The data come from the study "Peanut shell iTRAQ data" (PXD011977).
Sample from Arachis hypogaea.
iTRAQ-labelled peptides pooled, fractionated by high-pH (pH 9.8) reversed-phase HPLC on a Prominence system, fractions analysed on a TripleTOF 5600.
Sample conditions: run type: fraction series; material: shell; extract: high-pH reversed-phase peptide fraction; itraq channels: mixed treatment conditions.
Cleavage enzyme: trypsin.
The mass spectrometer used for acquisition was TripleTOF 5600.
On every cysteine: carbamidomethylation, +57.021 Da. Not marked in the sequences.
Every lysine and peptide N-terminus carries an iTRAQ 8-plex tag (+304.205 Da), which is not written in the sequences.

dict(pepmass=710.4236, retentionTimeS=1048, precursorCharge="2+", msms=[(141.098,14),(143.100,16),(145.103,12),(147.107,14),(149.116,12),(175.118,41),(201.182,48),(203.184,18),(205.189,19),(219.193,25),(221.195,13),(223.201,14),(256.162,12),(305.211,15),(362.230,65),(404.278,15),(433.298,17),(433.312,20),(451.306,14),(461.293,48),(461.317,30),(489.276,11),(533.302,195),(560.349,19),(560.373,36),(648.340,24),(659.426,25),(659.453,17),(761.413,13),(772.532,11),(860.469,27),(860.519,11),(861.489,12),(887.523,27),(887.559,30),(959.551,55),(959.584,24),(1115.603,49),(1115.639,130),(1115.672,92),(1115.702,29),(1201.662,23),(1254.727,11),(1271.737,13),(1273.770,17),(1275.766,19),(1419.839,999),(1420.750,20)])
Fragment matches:
m/z 175.118: y1
m/z 533.302: y5
m/z 648.340: y6
m/z 761.413: y7
m/z 860.469: y8
m/z 959.551: y9
m/z 362.230: b1
m/z 560.373: b3
m/z 772.532: b5
m/z 887.559: b6
m/z 433.312: a2
m/z 1419.839: precursor
m/z 305.211: whole tag
Leading candidate: GVVVIDGTTVR
Confidence: confident, 99%
Error: -5.2 ppm; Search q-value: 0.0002; Residues whose order the peaks leave open: G7-V10